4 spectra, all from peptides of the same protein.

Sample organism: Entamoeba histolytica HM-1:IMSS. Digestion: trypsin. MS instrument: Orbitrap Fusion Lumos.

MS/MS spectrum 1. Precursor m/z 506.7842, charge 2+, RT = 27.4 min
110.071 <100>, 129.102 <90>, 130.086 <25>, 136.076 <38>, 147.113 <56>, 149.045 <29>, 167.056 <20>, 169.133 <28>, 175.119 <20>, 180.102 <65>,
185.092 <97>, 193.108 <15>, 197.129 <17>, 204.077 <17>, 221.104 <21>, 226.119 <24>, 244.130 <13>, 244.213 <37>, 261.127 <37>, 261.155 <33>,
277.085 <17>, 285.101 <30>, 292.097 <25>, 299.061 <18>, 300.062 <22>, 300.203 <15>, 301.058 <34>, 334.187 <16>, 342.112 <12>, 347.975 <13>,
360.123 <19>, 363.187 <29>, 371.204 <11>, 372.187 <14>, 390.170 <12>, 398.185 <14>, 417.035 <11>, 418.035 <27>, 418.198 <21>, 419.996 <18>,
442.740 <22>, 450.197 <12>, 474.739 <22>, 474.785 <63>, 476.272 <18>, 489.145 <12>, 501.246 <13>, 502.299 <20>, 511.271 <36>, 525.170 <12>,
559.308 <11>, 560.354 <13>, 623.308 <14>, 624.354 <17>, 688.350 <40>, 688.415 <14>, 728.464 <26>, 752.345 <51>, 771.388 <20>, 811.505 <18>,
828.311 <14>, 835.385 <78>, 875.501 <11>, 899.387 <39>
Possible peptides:
1. HM(ox)IILQNK (confident, 99%)
Ion assignments: 147.11 = y1, 261.16 = y2, 502.30 = y4, 728.46 = y6, 875.50 = y7, 285.10 = b2, 398.19 = b3, 511.27 = b4, 624.35 = b5, 129.10 = y1-H2O, 130.09 = y1-NH3, 244.13 = y2-NH3, 371.20 = y3-H2O, 372.19 = y3-NH3, 811.51 = y7-CH4SO, 221.10 = b2-CH4SO, 334.19 = b3-CH4SO, 560.35 = b5-CH4SO, 688.42 = b6-CH4SO, 474.79 = precursor-CH4SO^2+, 110.07 = immonium H
Further peaks fit a co-eluting peptide: IM(ox)EM(ox)ISEK (2+), giving 261.13 = b2, 363.19 = y3, 390.17 = b3, 476.27 = y4, 623.31 = y5, 752.35 = y6, 899.39 = y7

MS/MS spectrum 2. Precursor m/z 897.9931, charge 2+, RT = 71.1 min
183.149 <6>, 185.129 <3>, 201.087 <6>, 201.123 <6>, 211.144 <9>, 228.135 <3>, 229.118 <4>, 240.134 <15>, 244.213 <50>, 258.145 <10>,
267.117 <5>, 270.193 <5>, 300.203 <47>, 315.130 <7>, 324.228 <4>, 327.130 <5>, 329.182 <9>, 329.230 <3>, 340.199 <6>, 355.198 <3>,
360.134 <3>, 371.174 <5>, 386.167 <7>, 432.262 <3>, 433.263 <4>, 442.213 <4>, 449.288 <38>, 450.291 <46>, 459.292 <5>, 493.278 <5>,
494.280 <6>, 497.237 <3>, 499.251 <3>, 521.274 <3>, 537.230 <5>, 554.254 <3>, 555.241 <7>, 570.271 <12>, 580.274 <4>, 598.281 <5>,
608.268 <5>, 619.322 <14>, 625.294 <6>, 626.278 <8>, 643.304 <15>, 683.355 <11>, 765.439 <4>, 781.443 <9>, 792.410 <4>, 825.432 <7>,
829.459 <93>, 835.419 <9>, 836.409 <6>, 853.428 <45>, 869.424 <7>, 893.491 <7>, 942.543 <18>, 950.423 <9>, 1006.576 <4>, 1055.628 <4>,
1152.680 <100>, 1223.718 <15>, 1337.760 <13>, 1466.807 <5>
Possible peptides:
1. GSIAENAPIIPIC(cam)AQLK (confident, 99%)
Ion assignments: 459.29 = y4, 619.32 = y5, 829.46 = y7, 942.54 = y8, 1055.63 = y9, 1152.68 = y10, 1223.72 = y11, 1337.76 = y12, 1466.81 = y13, 258.15 = b3, 329.18 = b4, 643.30 = b7, 240.13 = b3-H2O, 554.25 = b6-H2O, 555.24 = b6-NH3, 625.29 = b7-H2O, 626.28 = b7-NH3, 836.41 = b9-NH3, 183.15 = internal PI-CO, 185.13 = internal IA, 201.09 = internal AE, 201.12 = internal SI, 211.14 = internal PI, 315.13 = internal AEN, 324.23 = internal PII, 360.13 = internal C(cam)AQ, 371.17 = internal PIC(cam), 386.17 = internal AENA, 442.21 = internal PIC(cam)A, 570.27 = internal PIC(cam)AQ, 683.36 = internal PIC(cam)AQL

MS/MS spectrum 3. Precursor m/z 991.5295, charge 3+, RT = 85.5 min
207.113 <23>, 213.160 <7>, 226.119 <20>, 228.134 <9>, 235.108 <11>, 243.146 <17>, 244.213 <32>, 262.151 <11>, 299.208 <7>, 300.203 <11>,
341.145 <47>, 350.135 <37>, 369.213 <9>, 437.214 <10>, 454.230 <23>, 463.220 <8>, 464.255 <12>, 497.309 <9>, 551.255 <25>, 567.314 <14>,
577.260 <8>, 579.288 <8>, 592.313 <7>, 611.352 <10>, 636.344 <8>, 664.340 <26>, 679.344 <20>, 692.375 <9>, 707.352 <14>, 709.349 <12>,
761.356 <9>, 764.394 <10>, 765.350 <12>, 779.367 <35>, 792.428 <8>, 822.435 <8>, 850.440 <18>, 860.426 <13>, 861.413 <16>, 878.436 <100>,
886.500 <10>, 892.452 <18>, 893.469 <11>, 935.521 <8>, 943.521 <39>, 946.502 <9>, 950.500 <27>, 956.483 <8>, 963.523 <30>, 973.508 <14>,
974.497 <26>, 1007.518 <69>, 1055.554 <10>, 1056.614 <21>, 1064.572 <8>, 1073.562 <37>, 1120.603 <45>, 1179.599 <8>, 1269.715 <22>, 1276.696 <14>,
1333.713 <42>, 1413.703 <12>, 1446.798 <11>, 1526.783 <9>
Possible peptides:
1. SFDINKPGTLPQDLIGGVIGGTLSQGM(ox)LK (confident, 99%)
Ion assignments: 464.26 = y4, 592.31 = y5, 679.34 = y6, 792.43 = y7, 893.47 = y8, 950.50 = y9, 1007.52 = y10, 1120.60 = y11, 1276.70 = y13, 1333.71 = y14, 1446.80 = y15, 235.11 = b2, 350.14 = b3, 463.22 = b4, 577.26 = b5, 1073.56 = b10, 1413.70 = b13, 707.35 = b13^2+, 1526.78 = b14, 886.50 = y9-CH4SO, 943.52 = y10-CH4SO, 1269.72 = y14-CH4SO, 1055.55 = b10-H2O, 207.11 = a2, 228.13 = internal IGG, 341.15 = internal PQD, 369.21 = internal PGTL, 454.23 = internal LPQD, 567.31 = internal PQDLI

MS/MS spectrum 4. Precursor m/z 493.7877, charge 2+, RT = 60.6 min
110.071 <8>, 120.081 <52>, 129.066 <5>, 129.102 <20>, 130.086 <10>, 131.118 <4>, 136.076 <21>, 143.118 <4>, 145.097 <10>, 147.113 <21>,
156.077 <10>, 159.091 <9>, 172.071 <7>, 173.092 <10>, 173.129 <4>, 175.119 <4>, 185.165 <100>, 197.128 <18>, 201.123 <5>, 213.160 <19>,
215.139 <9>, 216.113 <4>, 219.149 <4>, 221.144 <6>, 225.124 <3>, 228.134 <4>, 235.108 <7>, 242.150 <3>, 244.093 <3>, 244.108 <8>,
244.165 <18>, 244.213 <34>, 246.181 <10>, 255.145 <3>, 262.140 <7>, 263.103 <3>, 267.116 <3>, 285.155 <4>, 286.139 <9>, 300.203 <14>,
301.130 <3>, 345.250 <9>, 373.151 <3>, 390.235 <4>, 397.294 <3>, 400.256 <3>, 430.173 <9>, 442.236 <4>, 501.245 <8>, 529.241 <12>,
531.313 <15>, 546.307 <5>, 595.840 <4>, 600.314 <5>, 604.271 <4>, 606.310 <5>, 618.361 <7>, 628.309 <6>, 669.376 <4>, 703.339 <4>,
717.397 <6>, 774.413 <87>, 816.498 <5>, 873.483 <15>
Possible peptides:
1. LVGWGEVVK (confident, 99%)
Ion assignments: 147.11 = y1, 246.18 = y2, 345.25 = y3, 531.31 = y5, 717.40 = y6, 774.41 = y7, 873.48 = y8, 213.16 = b2, 129.10 = y1-H2O, 130.09 = y1-NH3, 185.17 = a2, 216.11 = internal GW-CO, 244.11 = internal GW, 286.14 = internal GEV, 301.13 = internal GWG, 373.15 = internal WGE, 430.17 = internal GWGE, 159.09 = immonium W

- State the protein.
  protein-synthesizing GTPase (EHI_132880, C4MAU7).

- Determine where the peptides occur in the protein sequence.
  HMIILQNK (187-194), GSIAENAPIIPICAQLK (217-233), SFDINKPGTLPQDLIGGVIGGTLSQGMLK (265-293), LVGWGEVVK (455-463).

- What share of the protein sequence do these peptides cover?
  Covered residues: 63/470 (13%).